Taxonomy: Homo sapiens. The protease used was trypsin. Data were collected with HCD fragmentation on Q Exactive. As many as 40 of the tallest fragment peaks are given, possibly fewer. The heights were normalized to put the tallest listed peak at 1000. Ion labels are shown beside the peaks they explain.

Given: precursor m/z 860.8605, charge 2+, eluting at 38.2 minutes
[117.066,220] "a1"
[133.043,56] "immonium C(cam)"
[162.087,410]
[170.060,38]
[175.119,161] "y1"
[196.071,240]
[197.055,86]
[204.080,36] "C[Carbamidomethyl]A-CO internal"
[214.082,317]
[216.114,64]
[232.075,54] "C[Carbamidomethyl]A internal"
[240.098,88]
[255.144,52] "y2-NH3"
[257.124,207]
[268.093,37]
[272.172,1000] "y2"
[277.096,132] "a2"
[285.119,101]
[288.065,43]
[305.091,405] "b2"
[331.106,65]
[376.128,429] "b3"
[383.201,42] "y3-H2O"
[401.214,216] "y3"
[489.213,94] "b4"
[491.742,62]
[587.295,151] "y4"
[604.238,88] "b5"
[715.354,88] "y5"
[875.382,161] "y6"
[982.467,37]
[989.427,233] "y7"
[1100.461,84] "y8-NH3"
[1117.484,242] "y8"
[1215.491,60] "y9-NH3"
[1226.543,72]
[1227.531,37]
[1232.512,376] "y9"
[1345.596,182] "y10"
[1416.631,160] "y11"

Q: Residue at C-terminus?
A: R, arginine.

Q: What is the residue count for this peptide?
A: 13 residues long.

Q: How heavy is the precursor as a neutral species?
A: Take the m/z, subtract 1.00728, multiply what remains by 2, and you get 1719.706 Da.

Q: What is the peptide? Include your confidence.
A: [Carbamidomethyl]-SC[Carbamidomethyl]ALDQNC[Carbamidomethyl]QWEPR, 85%

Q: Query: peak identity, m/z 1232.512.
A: m/z 1232.512 corresponds to y9, i.e. the last 9 residues (DQNCQWEPR), charge 1+.

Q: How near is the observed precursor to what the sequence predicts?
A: m/z calculated: 860.8619. Resulting error: -1.7 ppm.